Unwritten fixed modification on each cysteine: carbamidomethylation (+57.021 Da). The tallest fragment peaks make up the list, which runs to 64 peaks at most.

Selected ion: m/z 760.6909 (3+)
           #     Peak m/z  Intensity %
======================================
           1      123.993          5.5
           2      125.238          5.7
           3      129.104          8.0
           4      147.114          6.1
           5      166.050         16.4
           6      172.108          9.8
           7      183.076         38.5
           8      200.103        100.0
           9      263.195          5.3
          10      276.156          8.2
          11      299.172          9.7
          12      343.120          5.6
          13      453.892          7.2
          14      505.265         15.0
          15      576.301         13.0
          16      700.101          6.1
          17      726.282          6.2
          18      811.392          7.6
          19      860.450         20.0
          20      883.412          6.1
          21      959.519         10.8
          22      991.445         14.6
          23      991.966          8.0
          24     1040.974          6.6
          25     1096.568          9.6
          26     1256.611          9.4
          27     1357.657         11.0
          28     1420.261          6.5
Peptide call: AQVSDSATYTCHVANVAGTAEK, probability 99%
Modified residues: only the fixed ones | Monoisotopic mass: 2279.0488 Da | Backbone bonds with an ion: 12 of 21 | Taxon: Homo sapiens | Neutral mass: 2279.051 Da
Fragment ions: 147.114 y1, 276.156 y2, 505.265 y5, 576.301 y6, 860.450 y9, 959.519 y10, 1096.568 y11, 1256.611 y12, 1357.657 y13, 811.392 y15++, 991.445 y19++, 1040.974 y20++, 200.103 b2, 299.172 b3, 129.104 y1-H2O, 183.076 b2-NH3, 172.108 a2

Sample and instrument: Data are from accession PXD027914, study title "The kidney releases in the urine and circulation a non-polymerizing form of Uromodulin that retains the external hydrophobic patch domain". The sample was sourced from Homo sapiens. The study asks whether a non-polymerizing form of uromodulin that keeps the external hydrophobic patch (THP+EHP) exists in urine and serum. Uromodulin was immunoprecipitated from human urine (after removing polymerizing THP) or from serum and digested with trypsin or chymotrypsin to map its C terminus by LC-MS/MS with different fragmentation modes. Recorded for this sample: material: urine; method: Orbitrap Exploris 480, FAIMS 3 compensation voltages, 180 min gradient. The digest was prepared with trypsin. Ion dissociation was performed by HCD.